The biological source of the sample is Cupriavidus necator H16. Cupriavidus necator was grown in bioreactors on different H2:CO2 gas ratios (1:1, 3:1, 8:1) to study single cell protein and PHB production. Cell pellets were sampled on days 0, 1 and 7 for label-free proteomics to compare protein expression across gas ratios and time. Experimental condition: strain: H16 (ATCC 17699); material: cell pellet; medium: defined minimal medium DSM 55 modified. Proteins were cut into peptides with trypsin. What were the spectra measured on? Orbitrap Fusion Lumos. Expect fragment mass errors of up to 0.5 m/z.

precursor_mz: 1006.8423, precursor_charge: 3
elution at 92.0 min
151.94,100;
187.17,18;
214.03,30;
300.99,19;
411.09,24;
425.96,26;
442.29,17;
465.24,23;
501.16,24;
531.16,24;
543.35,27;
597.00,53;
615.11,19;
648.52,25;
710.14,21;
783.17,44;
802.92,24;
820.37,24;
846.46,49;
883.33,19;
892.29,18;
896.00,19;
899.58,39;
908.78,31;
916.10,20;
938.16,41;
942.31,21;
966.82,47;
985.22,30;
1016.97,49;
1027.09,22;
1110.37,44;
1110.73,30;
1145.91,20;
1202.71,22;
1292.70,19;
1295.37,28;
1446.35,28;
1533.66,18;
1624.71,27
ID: NDAEALDAGEEIVSAPKPAAAAAAADKPAQR (prob. 90%)
Modified residues: none; Elemental formula: C127H208N38O47; Monoisotopic mass: 3017.5054 Da; Mass error: -0.1 ppm; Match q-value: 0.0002; Order taken from the database: N1-A3, L6-D7, G9-E10, E11-I12, P16-R31
Peaks accounted for: {"1533.66": "y16", "802.92": "y17++ +A", "846.46": "y18++ +S", "1016.97": "y21++ +EIV", "1110.37": "y23++ +GE", "1145.91": "y24++ +A", "1295.37": "y27++ +ALD", "300.99": "b3 +NDA", "501.16": "b5 +EA", "615.11": "b12++", "710.14": "y15-H2O++", "783.17": "b16-H2O++ or b8-NH3"}